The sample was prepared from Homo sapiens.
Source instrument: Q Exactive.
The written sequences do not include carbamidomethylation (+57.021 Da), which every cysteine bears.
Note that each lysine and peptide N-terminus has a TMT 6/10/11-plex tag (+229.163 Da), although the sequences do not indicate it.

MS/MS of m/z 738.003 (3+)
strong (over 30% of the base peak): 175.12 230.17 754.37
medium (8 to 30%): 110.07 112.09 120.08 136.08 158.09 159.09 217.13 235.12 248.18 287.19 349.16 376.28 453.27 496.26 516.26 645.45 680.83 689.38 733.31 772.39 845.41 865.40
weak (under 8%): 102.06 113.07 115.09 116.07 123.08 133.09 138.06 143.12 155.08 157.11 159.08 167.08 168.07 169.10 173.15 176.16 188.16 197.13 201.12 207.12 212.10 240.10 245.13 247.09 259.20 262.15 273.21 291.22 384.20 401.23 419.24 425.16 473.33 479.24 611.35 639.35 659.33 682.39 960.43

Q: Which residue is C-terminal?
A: Residue: arginine (R).

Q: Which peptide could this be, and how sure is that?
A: GPS[+79.9663]WDPFRDWYPHSR
P(correct): 0.99

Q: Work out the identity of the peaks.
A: {"110.07": "imm(H)", "112.09": "imm(R-NH3)", "120.08": "imm(F)", "136.08": "imm(Y)", "157.11": "y(1)-H2O", "158.09": "y(1)-NH3", "159.09": "imm(W)", "175.12": "y(1)", "207.12": "PH-CO internal", "230.17": "intact tag", "235.12": "PH internal", "245.13": "y(2)-NH3", "259.20": "a(1)", "262.15": "y(2)", "287.19": "b(1)", "401.23": "PFR internal", "453.27": "b(3)-H3PO4", "479.24": "y(4)-NH3", "496.26": "y(4)", "516.26": "DPFR internal", "639.35": "b(4)-H3PO4", "659.33": "y(5)", "680.83": "y(10)^2", "754.37": "b(5)-H3PO4", "845.41": "y(6)", "865.40": "PFRDWY internal", "960.43": "y(7)"}

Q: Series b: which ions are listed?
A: b1.

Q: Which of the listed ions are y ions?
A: y1, y2, y4, y5, y6, y7 and y10.

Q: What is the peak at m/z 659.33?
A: m/z 659.33 = y(5); the last 5 residues (YPHSR), charge 1+.